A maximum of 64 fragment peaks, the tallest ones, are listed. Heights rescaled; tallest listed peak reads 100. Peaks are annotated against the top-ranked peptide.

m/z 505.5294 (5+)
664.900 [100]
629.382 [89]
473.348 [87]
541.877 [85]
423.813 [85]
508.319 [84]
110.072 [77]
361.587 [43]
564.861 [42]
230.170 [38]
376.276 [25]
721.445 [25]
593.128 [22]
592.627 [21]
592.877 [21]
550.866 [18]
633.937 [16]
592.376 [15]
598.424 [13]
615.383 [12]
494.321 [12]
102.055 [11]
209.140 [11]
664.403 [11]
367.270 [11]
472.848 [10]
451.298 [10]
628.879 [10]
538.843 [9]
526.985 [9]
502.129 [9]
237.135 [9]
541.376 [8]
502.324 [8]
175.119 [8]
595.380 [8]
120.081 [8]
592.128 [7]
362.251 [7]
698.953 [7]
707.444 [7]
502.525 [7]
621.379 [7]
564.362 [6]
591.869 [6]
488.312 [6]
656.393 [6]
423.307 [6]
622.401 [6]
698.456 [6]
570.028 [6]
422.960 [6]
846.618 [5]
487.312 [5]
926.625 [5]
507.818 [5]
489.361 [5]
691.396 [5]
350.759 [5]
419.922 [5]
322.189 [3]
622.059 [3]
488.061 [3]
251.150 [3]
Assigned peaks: y(1) (376.276); y(2)^2+ (367.270); y(3) (846.618); y(3)^2+ (423.813); y(4)^2+ (473.348); y(5)^2+ (541.877); y(5)^3+ (361.587); y(6)^2+ (598.424); y(7)^2+ (633.937); y(7)^3+ (422.960); y(8)^2+ (698.456); b(2)^2+ (350.759); b(5)^2+ (451.298); b(6)^2+ (508.319); b(7)^2+ (564.861); b(8)^2+ (629.382); b(9)^2+ (664.900); b(10)^2+ (721.445); b(11)^3+ (526.985); b(9)-NH3^2+ (656.393); precursor-NH3^5+ (502.129); int(HV-CO) (209.140); int(HV) (237.135); int(IH) (251.150); int(AIH) (322.189); immonium E (102.055); immonium H (110.072); tag ion (230.170); y(8)^2+ isotope (698.953)
Top hit: (tmt)-LK(tmt)GSGNLEAIHVIK(tmt)K(tmt), 99%
Chemical formula: C104[13C]16H207N25[15N]4O28; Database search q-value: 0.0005; Taxon: Mus musculus

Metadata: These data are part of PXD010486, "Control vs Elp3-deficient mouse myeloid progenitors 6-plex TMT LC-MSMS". The analysed material came from Mus musculus. Experimental condition: material: bone marrow myeloid progenitor cells (Lineage- Sca1- Kit+); genotypes mixed: control (Elp3 floxed) and Elp3-deficient (Elp3 floxed vav-iCre), 3 each. Protein digestion was performed with trypsin. Instrument = Q Exactive.